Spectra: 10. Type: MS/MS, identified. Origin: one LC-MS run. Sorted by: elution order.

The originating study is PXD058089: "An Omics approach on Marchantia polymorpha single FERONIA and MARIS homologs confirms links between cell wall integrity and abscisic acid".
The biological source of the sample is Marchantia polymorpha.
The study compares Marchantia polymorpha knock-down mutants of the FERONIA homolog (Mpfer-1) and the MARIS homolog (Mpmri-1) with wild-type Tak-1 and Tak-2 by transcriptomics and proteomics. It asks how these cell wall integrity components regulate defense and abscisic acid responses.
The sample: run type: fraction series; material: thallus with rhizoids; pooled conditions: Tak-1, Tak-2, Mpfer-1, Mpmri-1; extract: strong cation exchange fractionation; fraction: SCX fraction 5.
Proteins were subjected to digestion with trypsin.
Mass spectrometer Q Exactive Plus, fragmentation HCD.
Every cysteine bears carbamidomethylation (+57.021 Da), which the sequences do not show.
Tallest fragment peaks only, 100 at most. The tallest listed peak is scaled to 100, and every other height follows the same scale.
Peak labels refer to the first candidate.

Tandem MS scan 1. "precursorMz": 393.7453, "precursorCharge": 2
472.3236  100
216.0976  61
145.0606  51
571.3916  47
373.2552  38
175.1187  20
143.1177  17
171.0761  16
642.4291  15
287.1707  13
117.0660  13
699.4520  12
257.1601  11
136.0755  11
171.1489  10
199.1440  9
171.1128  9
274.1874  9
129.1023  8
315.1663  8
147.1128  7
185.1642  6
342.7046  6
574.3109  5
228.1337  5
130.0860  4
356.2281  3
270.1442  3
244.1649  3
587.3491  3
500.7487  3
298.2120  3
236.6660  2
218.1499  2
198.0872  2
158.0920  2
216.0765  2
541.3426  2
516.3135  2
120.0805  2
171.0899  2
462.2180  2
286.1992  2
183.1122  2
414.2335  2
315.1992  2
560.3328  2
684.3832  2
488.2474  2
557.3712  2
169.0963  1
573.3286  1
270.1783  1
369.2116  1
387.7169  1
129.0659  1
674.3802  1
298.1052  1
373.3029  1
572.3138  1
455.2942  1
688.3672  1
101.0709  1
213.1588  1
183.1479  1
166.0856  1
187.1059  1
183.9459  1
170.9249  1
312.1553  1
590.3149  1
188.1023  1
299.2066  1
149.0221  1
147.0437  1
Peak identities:
y1 175.1187
y2 274.1874
y3 373.2552
y4 472.3236
y4^2 236.6660
y5 571.3916
y5^2 286.1992
y6 642.4291
y7 699.4520
b2 145.0606
b3 216.0976
b4 315.1663
b5 414.2335
y1-NH3 158.0920
y2-NH3 257.1601
y3-NH3 356.2281
y4-NH3 455.2942
b3-H2O 198.0872
a2 117.0660
a3 188.1023
a4 287.1707
GA-CO internal 101.0709
GA internal 129.0659
AV-CO internal 143.1177
AV internal 171.1128
VV-CO internal 171.1489
VV internal 199.1440
GAV internal 228.1337
VVV internal 298.2120
Possible sequences: {"SGAVVVVR": "high, 99%"}

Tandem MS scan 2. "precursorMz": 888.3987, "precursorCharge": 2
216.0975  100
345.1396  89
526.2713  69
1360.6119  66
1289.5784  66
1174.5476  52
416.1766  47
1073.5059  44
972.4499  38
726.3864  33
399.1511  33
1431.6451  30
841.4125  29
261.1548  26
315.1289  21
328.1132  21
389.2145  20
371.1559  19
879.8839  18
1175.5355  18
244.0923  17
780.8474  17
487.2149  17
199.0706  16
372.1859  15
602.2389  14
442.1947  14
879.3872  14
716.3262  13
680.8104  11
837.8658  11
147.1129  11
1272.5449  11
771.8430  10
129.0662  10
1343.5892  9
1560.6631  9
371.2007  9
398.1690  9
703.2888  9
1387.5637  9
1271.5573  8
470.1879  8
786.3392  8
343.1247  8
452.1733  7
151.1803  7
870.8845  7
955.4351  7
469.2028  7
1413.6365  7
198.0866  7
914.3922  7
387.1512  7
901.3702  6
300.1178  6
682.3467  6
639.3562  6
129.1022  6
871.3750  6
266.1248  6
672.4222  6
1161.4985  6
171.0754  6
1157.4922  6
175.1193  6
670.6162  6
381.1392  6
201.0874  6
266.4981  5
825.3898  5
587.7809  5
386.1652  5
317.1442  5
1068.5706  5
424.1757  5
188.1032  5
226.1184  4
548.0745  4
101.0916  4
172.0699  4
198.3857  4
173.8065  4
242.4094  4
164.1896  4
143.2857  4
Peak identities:
y1 147.1129
y2 261.1548
y3 389.2145
y4 526.2713
y5 639.3562
y6 726.3864
y7 841.4125
y8 972.4499
y9 1073.5059
y10 1174.5476
y10^2 587.7809
y11 1289.5784
y12 1360.6119
y12^2 680.8104
y13 1431.6451
y13^2 716.3262
y14^2 780.8474
y15^2 837.8658
b2 216.0975
b3 345.1396
b4 416.1766
b5 487.2149
b6 602.2389
b7 703.2888
b13 1387.5637
y1-H2O 129.1022
y3-H2O 371.2007
y3-NH3 372.1859
y8-NH3 955.4351
y11-H2O 1271.5573
y11-NH3 1272.5449
y12-NH3 1343.5892
y13-H2O 1413.6365
y14-H2O^2 771.8430
b2-H2O 198.0866
b2-NH3 199.0706
b3-NH3 328.1132
b4-H2O 398.1690
b4-NH3 399.1511
b5-H2O 469.2028
b5-NH3 470.1879
a2 188.1032
a3 317.1442
precursor-H2O^2 879.3872
precursor-NH3^2 879.8839
EA internal 201.0874
NE internal 244.0923
HQ internal 266.1248
NEA internal 315.1289
NEAA internal 386.1652
EAAD internal 387.1512
Possible sequences: {"TNEAADTTMDSIHQNK": "high, 99%"}

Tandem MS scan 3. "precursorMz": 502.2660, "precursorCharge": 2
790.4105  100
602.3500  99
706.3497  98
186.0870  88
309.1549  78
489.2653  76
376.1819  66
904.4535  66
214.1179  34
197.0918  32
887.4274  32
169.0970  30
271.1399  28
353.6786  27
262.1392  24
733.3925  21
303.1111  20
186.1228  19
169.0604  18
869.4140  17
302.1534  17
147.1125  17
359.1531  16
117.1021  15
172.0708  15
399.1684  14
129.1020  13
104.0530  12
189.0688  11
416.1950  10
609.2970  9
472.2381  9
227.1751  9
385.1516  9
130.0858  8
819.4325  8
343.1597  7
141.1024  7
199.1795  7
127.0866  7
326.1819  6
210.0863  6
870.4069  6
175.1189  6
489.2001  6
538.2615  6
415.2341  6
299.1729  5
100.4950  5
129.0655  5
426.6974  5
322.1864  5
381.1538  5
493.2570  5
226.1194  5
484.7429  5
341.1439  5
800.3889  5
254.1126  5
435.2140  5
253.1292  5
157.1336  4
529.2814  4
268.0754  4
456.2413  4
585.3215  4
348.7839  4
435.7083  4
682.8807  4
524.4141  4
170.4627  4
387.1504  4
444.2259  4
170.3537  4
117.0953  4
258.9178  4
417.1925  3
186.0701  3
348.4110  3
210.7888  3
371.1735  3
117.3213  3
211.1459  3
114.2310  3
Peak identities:
y1 147.1125
y2 262.1392
y3 376.1819
y4 489.2653
y5 602.3500
y6 733.3925
y7 790.4105
y8 904.4535
b2 214.1179
b3 271.1399
y1-H2O 129.1020
y1-NH3 130.0858
y3-NH3 359.1531
y4-NH3 472.2381
y5-NH3 585.3215
y8-NH3 887.4274
b2-NH3 197.0918
b3-H2O 253.1292
b3-NH3 254.1126
b4-NH3 385.1516
a2 186.1228
precursor-H2O^2 493.2570
NG internal 172.0708
GM internal 189.0688
LL-CO internal 199.1795
LL internal 227.1751
GML internal 302.1534
NGM internal 303.1111
LND internal 343.1597
GMLL internal 415.2341
NGML internal 416.1950
LLND internal 456.2413
imm. M 104.0530
Possible sequences: {"VNGMLLNDK": "high, 99%"}
Further peaks fit a co-eluting peptide: GQIPASEFR, 2+, precursor 502.76. Ions: y1 175.1189, b2 186.0870, b3 299.1729, y2 322.1864, y4 538.2615, y5 609.2970, y6 706.3497, y7 819.4325

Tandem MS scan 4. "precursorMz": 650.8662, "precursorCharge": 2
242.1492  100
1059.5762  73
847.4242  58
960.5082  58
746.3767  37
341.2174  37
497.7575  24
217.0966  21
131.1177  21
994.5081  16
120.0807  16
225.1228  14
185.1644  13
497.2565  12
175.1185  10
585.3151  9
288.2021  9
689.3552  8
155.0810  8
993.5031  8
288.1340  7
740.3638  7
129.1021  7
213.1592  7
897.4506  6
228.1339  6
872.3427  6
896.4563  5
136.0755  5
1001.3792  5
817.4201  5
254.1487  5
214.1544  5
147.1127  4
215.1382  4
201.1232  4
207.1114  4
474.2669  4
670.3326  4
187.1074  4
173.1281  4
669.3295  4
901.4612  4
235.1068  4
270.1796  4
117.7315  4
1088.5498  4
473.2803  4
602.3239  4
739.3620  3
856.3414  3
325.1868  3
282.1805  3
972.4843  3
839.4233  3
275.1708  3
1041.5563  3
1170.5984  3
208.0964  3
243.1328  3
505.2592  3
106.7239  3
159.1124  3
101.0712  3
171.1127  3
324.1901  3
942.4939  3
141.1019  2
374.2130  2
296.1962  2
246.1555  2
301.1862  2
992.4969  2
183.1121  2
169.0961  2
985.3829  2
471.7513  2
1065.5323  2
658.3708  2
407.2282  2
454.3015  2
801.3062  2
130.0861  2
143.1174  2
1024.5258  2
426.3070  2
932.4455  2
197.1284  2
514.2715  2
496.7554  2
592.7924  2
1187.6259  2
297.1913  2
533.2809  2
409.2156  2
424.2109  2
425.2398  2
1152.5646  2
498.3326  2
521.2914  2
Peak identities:
y1 175.1185
y2 288.2021
y4 474.2669
y5 602.3239
y6 689.3552
y7 746.3767
y8 847.4242
y8^2 424.2109
y9 960.5082
y10 1059.5762
y11 1187.6259
b2 242.1492
b3 341.2174
b4 454.3015
y9-H2O 942.4939
y9-H2O^2 471.7513
y10-H2O 1041.5563
y10-H2O^2 521.2914
y11-NH3 1170.5984
y11-H2O^2 585.3151
b2-NH3 225.1228
b3-NH3 324.1901
a2 214.1544
a4 426.3070
VL-CO internal 185.1644
LT-H2O internal 197.1284
VL internal 213.1592
LT internal 215.1382
QV internal 228.1339
EI internal 243.1328
imm. Q 101.0712
Possible sequences: {"IQVLTGSQGEIR": "high, 99%"}

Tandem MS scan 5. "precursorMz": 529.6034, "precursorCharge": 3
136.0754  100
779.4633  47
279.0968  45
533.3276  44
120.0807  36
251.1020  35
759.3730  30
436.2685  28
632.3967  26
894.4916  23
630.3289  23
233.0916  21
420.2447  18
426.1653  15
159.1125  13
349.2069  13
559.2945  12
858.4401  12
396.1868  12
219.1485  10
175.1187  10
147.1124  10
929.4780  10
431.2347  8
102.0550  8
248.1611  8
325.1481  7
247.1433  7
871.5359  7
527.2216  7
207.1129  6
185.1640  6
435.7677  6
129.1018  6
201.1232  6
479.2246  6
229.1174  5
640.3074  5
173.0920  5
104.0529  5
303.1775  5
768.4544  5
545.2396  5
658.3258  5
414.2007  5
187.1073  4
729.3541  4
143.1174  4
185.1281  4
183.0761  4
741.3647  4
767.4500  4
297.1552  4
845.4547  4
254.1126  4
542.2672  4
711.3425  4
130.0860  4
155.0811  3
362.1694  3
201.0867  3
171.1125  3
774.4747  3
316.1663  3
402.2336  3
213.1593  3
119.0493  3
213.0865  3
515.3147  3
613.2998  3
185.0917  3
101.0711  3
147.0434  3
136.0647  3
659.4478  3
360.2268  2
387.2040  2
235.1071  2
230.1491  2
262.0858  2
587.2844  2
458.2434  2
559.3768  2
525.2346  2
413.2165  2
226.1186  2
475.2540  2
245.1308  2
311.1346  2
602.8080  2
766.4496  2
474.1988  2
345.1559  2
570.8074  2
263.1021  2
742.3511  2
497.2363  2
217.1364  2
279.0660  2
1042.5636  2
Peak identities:
y1 175.1187
y2 303.1775
y3 431.2347
y4 559.2945
y5 630.3289
y6 759.3730
y7 858.4401
y8 929.4780
y9 1042.5636
b2 201.0867
b5 414.2007
b6 545.2396
b7 658.3258
b8 729.3541
y4-NH3 542.2672
y5-NH3 613.2998
y6-H2O 741.3647
y6-NH3 742.3511
b2-H2O 183.0761
b3-H2O 254.1126
b4-H2O 325.1481
b5-H2O 396.1868
b6-H2O 527.2216
b7-H2O 640.3074
b8-H2O 711.3425
a1 102.0550
a2 173.0920
AML internal 316.1663
AAAM internal 345.1559
AAML internal 387.2040
imm. Q 101.0711
imm. M 104.0529
Possible sequences: {"EAAAAMLAVEAQQQR": "high, 99%"}
Further peaks fit a co-eluting peptide: YDFVIATTK, 2+, precursor 529.28. Ions: y1 147.1124, y2 248.1611, b2 279.0968, y3 349.2069, y4 420.2447, b3 426.1653, b4 525.2346, y5 533.3276, y6 632.3967, y7 779.4633, y8 894.4916

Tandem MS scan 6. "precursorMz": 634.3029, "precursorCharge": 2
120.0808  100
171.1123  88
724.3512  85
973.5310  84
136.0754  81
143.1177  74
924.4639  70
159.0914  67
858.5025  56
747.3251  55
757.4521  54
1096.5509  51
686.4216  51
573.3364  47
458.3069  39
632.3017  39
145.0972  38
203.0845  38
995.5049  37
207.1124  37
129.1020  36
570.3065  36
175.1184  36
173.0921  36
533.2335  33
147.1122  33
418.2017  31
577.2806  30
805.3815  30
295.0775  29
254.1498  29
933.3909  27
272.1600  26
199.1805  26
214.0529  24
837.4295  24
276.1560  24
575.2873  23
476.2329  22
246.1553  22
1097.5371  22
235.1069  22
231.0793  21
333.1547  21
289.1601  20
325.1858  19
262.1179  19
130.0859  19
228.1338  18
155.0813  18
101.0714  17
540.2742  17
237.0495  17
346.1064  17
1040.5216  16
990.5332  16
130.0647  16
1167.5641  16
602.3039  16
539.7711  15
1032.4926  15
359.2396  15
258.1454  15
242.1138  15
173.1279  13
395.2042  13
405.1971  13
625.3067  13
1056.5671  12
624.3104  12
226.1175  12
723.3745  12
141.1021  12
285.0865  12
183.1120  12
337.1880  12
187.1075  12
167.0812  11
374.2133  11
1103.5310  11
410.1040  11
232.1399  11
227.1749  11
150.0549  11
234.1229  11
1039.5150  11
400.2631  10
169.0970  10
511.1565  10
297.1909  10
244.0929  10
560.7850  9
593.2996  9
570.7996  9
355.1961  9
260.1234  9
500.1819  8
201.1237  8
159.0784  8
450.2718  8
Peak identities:
y1 175.1184
y2 246.1553
y3 359.2396
y4 458.3069
y5 573.3364
y6 686.4216
y7 757.4521
y8 858.5025
y9 973.5310
y10^2 560.7850
b2 295.0775
b3 410.1040
b4 511.1565
y10-CH4SO 1056.5671
y10-NH3 1103.5310
b2-CH4SO 231.0793
b3-CH4SO 346.1064
precursor-CH4SO^2 602.3039
Possible sequences: {"M(ox)M(ox)DTALDVLAR": "high, 99%"}

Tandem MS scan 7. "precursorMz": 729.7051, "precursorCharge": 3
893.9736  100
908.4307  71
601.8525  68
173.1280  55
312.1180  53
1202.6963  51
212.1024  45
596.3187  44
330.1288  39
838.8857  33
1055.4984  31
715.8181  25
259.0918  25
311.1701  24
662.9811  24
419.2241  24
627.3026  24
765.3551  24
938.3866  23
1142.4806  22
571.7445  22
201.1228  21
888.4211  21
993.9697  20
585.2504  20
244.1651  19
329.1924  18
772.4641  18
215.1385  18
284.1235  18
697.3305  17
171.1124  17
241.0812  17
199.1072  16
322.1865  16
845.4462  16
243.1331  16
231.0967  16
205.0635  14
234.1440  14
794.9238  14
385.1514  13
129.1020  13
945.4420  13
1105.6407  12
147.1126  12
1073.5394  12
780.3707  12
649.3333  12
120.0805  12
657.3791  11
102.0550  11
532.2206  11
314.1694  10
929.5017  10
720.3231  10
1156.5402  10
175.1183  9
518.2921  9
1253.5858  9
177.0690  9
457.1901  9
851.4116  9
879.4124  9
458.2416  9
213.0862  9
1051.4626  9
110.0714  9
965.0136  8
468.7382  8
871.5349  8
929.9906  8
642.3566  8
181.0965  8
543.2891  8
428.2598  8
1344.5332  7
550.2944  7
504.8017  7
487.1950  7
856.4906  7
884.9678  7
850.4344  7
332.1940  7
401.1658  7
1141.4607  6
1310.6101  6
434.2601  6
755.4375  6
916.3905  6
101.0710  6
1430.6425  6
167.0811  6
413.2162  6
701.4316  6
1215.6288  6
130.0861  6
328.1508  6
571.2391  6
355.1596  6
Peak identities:
y1 175.1183
y7 701.4316
y8 772.4641
y9 871.5349
y10^2 504.8017
y11 1105.6407
y12 1202.6963
y12^2 601.8525
y15^2 794.9238
y16^2 845.4462
y17^2 893.9736
y19^2 965.0136
b2 259.0918
b3 330.1288
b4 401.1658
y8-NH3 755.4375
y17-H2O^2 884.9678
b2-H2O 241.0812
b3-H2O 312.1180
a1 102.0550
a2 231.0967
PTE internal 328.1508
EQP internal 355.1596
PTEE internal 457.1901
PTEEQ internal 585.2504
imm. Q 101.0710
imm. H 110.0714
Possible sequences: {"EEAAPTEEQPPHVAAGALLTR": "high, 99%"}

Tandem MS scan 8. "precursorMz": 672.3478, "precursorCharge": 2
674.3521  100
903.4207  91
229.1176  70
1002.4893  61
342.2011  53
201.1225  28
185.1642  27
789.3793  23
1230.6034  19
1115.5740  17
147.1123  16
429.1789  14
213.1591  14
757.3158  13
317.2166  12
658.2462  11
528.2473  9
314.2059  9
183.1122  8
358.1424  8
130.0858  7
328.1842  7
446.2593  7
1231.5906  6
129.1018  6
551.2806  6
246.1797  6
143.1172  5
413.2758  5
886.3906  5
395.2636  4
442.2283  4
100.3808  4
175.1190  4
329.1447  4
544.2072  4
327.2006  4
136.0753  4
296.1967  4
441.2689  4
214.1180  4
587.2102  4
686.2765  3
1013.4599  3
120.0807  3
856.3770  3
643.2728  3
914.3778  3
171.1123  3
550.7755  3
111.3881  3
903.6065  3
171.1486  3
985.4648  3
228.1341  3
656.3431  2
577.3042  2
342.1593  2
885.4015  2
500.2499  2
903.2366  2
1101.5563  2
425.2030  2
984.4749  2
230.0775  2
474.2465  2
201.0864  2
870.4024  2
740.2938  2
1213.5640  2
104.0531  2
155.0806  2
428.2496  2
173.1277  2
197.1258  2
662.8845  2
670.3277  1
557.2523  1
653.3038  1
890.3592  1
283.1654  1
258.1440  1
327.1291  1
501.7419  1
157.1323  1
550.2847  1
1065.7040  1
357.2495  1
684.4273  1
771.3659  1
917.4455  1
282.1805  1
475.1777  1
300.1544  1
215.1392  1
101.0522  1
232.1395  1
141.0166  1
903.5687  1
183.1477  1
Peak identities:
y1 147.1123
y2 246.1797
y3 317.2166
y4 446.2593
y5 577.3042
y6 674.3521
y7 789.3793
y8 903.4207
y9 1002.4893
y10 1115.5740
y11 1230.6034
b2 229.1176
b3 342.2011
b4 441.2689
y1-H2O 129.1018
y1-NH3 130.0858
y4-H2O 428.2496
y6-H2O 656.3431
y7-H2O 771.3659
y8-NH3 886.3906
y9-H2O 984.4749
y9-NH3 985.4648
y11-NH3 1213.5640
a2 201.1225
a3 314.2059
a4 413.2758
AV-CO internal 143.1172
AV internal 171.1123
IV-CO internal 185.1642
EA internal 201.0864
IV internal 213.1591
VN internal 214.1180
ND internal 230.0775
EAV internal 300.1544
NDP internal 327.1291
IVN internal 327.2006
DIV internal 328.1842
VND internal 329.1447
PME internal 358.1424
PMEA internal 429.1789
DIVN internal 442.2283
PMEAV internal 528.2473
imm. M 104.0531
Possible sequences: {"IDIVNDPMEAVK": "high, 99%"}

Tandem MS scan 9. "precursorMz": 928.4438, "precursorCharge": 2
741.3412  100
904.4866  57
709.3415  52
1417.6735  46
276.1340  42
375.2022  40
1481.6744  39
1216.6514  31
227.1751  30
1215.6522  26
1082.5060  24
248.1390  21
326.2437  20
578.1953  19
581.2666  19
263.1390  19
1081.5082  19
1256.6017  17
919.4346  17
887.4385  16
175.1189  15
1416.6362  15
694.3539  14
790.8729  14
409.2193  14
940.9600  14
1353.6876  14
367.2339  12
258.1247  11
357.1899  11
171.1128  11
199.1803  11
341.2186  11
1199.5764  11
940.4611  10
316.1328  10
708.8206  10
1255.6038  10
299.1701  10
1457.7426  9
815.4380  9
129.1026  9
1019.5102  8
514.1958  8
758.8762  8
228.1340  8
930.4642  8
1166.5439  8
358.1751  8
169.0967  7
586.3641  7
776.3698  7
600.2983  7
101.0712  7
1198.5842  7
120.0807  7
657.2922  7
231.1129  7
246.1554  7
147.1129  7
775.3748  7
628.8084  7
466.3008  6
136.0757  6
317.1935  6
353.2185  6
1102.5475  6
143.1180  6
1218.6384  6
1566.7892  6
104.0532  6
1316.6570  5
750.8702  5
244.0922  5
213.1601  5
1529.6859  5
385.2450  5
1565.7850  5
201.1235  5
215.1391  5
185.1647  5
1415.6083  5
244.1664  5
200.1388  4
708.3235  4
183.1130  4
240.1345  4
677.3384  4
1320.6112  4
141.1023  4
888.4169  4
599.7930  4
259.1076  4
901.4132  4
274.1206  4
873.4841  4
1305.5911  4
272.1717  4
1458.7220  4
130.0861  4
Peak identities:
y1 175.1189
y2 246.1554
y3 409.2193
y5 581.2666
y6 694.3539
y8 904.4866
y9 1019.5102
y10 1166.5439
y11^2 657.2922
y13 1481.6744
y13^2 741.3412
y14^2 790.8729
b2 276.1340
b3 375.2022
y10-CH4SO 1102.5475
y13-CH4SO 1417.6735
y13-CH4SO^2 709.3415
y14-CH4SO^2 758.8762
b2-H2O 258.1247
b2-NH3 259.1076
b3-H2O 357.1899
b3-NH3 358.1751
a1 101.0712
a2 248.1390
precursor-H2O^2 919.4346
PAM(ox) internal 316.1328
PAM(ox)M(ox)D internal 578.1953
imm. M 104.0532
imm. F 120.0807
imm. Y 136.0757
Possible sequences: {"QFVPAM(ox)M(ox)DPILGDYAR": "high, 99%"}

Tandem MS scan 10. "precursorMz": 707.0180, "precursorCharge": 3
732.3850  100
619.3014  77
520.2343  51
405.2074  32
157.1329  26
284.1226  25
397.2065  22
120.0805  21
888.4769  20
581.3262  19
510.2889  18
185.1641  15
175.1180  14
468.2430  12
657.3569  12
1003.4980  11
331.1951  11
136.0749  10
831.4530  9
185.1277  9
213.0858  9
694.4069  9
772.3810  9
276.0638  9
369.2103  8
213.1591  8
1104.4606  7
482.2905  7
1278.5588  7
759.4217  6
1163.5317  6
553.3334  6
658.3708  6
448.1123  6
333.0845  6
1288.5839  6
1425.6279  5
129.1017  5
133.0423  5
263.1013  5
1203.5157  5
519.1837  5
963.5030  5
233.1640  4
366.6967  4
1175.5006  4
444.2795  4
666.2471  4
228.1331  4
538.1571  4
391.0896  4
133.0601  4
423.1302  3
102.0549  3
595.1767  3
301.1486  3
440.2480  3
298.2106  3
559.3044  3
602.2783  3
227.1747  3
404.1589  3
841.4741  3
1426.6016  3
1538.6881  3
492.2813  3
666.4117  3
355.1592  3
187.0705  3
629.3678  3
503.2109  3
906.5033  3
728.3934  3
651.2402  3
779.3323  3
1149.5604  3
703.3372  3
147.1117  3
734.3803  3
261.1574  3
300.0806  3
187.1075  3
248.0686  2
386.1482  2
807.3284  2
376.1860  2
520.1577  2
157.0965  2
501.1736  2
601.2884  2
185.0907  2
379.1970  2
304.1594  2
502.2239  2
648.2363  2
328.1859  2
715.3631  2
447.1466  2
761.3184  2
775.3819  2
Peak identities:
y1 175.1180
y2 304.1594
y3 405.2074
y4 520.2343
y5 619.3014
y6 732.3850
y6^2 366.6967
y7 831.4530
y8 888.4769
y9 1003.4980
y10 1163.5317
y11 1278.5588
y12 1425.6279
b2 185.1277
b4 397.2065
b5 468.2430
b6 581.3262
b7 694.4069
b8 841.4741
b12 1288.5839
y4-H2O 502.2239
y4-NH3 503.2109
y5-H2O 601.2884
y5-NH3 602.2783
y5-H2O^2 301.1486
y6-NH3 715.3631
b4-H2O 379.1970
a2 157.1329
a4 369.2103
a5 440.2480
a6 553.3334
a7 666.4117
GV-CO internal 129.1017
GV internal 157.0965
PD-CO internal 185.0907
VL-CO internal 185.1641
DA internal 187.0705
PD internal 213.0858
VL internal 213.1591
LL internal 227.1747
LF-CO internal 233.1640
DC-CO internal 248.0686
LF internal 261.1574
FD internal 263.1013
DC internal 276.0638
PDA internal 284.1226
ALL internal 298.2106
LVD internal 328.1859
CDG internal 333.0845
LFD internal 376.1860
DCD internal 391.0896
FDC internal 423.1302
DCDG internal 448.1123
PDALL internal 510.2889
FDCD internal 538.1571
PDALLF internal 657.3569
imm. E 102.0549
imm. F 120.0805
imm. C(cam) 133.0423
Possible sequences: {"ALPDALLFDCDGVLVDTER": "high, 99%"}